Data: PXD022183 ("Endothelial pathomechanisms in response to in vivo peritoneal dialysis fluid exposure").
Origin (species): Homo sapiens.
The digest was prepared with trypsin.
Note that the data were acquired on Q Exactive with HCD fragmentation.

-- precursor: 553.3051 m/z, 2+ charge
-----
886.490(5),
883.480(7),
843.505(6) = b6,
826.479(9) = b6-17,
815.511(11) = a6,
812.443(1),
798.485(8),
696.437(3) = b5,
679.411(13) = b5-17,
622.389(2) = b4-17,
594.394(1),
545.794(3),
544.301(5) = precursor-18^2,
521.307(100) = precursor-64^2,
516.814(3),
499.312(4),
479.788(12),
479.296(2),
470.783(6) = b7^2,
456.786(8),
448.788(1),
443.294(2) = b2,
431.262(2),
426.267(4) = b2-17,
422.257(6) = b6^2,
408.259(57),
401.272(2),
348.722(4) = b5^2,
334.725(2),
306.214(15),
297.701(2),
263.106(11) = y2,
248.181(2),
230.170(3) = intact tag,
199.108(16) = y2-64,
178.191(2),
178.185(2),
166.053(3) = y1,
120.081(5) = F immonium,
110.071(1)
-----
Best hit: (tmt)-GRPVGFPM(ox) - 98%
Modified residues: a TMT 6/10/11-plex tag on the N-terminus and oxidation on M8
Formula: C47[13C]4H81N12[15N]O12S
Theoretical neutral mass: 1104.5953 Da
Mass error: +0.3 ppm
Cleavages seen: 4 of 7
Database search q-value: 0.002
Source protein: Heterogeneous nuclear ribonucleoprotein K (HNRNPK, P61978)
Residues: 248-255
Organism: Homo sapiens
Termini: one end was not made by the enzyme
Residues whose order the peaks leave open: G1-R2, P3-G5